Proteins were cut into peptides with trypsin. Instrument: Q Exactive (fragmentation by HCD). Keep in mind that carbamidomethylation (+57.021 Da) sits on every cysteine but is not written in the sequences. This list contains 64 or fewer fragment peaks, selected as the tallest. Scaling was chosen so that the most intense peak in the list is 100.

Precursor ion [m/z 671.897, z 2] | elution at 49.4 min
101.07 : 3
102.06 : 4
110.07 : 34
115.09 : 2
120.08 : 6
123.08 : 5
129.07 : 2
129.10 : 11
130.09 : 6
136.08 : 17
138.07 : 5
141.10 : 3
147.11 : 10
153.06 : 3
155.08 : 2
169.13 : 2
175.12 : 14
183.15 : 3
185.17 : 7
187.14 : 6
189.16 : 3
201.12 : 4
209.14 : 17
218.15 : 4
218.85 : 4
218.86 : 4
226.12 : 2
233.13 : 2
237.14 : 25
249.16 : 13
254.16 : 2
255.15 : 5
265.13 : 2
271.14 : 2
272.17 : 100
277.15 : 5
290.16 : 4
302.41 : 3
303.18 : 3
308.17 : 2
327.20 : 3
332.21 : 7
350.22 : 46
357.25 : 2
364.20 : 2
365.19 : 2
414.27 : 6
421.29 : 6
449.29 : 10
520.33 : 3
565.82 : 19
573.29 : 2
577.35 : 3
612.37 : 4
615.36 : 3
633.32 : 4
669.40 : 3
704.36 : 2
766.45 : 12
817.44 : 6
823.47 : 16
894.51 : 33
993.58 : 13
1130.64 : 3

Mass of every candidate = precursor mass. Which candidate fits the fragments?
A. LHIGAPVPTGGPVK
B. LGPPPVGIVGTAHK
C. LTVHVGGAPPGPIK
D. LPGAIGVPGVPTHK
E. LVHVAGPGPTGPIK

E, i.e. LVHVAGPGPTGPIK.

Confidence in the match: 99%
Labelled peaks: internal AG-CO at 101.07 | Imm-H at 110.07 | internal AG at 129.07 | y1-H2O at 129.10 | y1-NH3 at 130.09 | y1 at 147.11 | internal GP at 155.08 | a2 at 185.17 | internal VH-CO at 209.14 | internal AGP at 226.12 | internal VH at 237.14 | internal HVA at 308.17 | b3-H2O at 332.21 | b3 at 350.22 | y3 at 357.25 | internal HVAG at 365.19 | y4 at 414.27 | a4 at 421.29 | b4 at 449.29 | b5 at 520.33 | y12++ at 565.82 | b6 at 577.35 | y6 at 612.37 | y13++ at 615.36 | y7 at 669.40 | y8 at 766.45 | y9 at 823.47 | y10 at 894.51 | y11 at 993.58 | y12 at 1130.64